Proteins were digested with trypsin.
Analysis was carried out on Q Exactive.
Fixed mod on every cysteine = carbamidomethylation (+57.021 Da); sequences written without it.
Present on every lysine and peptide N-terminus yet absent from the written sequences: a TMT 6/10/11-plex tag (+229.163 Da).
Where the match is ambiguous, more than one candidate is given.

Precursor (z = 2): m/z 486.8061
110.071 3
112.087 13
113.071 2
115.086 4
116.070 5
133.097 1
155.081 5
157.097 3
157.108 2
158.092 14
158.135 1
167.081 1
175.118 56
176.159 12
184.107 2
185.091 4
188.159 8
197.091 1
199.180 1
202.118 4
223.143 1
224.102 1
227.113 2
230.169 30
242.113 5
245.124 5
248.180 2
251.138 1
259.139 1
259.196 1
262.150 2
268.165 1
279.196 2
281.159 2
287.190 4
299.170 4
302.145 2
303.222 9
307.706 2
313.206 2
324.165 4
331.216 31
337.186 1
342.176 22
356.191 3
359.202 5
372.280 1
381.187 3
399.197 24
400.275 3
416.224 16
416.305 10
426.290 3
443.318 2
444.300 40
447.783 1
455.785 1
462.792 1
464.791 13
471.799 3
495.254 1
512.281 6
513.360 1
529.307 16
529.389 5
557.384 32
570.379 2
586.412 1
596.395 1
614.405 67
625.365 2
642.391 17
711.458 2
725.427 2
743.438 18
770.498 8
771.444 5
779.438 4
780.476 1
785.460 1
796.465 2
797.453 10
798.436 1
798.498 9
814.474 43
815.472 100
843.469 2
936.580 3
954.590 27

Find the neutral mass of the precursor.
Take the m/z, subtract 1.00728, multiply what remains by 2, and you get 971.598 Da.

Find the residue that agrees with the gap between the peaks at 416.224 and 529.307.
The gap amounts to 113.083; the matching residue is leucine or isoleucine (L/I) at residue mass 113.084.

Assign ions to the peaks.
175.118 y1 +R, 262.150 y2 +S, 359.202 y3 +P, 416.224 y4 +G, 529.307 y5 +L, 642.391 y6 +I, 331.216 b1 +T, 444.300 b2 +I, 557.384 b3 +L, 614.405 b4 +G, 711.458 b5 +P, 157.108 y1-H2O, 158.092 y1-NH3, 245.124 y2-NH3, 342.176 y3-NH3, 399.197 y4-NH3, 512.281 y5-NH3, 625.365 y6-NH3, 426.290 b2-H2O, 596.395 b4-H2O, 780.476 b6-H2O, 303.222 a1, 416.305 a2, 529.389 a3, 586.412 a4, 155.081 internal-GP, 157.097 internal-PS-CO, 167.081 internal-PS-H2O, 185.091 internal-PS, 224.102 internal-GPS-H2O, 242.113 internal-GPS, 268.165 internal-LGP, 112.087 imm R-NH3, 230.169 intact tag

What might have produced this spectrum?
TILGPSR (confidence 99%)